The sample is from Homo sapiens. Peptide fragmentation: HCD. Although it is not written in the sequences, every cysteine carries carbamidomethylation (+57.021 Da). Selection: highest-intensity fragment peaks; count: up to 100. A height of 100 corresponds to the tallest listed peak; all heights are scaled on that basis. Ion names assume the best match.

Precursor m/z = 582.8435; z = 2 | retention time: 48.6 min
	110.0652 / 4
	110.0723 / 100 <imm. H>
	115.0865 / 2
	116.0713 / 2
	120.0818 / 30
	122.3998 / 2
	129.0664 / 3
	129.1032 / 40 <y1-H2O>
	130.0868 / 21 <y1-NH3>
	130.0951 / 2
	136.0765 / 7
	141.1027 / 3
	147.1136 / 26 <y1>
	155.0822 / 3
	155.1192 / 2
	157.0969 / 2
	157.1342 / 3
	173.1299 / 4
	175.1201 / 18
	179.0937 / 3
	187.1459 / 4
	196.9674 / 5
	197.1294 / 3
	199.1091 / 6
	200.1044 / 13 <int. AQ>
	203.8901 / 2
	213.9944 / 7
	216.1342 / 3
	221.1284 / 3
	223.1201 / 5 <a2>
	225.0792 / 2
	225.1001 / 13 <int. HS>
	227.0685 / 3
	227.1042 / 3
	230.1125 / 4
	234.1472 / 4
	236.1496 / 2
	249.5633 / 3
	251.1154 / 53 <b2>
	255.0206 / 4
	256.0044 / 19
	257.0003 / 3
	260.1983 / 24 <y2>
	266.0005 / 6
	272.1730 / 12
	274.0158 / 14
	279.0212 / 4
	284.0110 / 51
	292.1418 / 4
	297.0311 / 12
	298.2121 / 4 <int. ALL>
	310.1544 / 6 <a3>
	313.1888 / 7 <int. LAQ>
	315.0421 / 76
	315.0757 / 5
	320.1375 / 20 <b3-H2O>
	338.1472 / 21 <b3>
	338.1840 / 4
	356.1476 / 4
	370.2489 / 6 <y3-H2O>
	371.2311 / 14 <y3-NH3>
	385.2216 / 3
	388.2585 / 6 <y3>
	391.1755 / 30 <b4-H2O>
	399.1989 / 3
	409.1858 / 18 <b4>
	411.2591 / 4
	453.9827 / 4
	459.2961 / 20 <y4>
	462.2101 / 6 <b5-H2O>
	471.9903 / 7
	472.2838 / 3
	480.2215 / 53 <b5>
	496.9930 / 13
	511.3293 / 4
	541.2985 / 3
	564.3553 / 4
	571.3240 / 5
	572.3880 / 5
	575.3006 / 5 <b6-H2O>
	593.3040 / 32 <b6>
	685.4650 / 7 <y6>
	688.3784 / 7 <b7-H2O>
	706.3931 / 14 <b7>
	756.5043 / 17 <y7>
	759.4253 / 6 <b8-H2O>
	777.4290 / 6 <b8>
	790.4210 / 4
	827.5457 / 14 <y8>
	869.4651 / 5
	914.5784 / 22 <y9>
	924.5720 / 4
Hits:
1. [+42.0106]-AHSAALLAQLK (0.99)
Formula: C52H89N15O15 | Calculated mass: 1163.6663 Da | Error: +5.3 ppm | Matched intensity: 59% | Cleavages seen: 9 of 10 | Measured neutral mass: 1163.672 Da | Order not shown by the fragments: A1-H2